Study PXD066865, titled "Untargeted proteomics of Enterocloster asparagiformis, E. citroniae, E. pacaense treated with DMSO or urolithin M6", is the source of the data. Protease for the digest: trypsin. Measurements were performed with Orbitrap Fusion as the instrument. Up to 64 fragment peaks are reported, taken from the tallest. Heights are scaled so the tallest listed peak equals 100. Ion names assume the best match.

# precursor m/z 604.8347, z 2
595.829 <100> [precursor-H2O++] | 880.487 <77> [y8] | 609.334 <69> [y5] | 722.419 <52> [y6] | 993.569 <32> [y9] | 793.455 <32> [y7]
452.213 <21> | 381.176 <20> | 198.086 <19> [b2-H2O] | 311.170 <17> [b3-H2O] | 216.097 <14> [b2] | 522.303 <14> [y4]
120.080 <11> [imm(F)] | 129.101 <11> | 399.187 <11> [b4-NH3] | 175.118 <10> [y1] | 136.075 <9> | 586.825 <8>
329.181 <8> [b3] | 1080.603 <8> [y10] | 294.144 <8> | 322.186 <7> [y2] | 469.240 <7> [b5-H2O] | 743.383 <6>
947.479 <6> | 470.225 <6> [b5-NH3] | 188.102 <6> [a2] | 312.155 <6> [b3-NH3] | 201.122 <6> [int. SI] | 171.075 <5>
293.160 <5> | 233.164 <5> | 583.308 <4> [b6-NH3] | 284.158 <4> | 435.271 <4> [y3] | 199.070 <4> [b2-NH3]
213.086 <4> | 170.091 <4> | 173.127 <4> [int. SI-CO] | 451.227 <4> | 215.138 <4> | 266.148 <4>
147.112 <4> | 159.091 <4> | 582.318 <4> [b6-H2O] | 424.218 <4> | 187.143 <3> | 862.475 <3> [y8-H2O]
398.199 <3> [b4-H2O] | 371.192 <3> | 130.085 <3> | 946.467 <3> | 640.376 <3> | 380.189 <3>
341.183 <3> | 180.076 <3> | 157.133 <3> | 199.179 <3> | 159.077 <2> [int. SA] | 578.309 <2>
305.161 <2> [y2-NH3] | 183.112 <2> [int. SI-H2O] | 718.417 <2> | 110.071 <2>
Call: QSISAISSIFR (99%)
Elemental formula: C53H89N15O17 | Cleavages seen: 10 of 10 | From protein: Acetolactate synthase small subunit (ilvN, C0D3T8) | Position in protein: 103-113 | Species: [Clostridium] asparagiforme | Order not shown by the fragments: none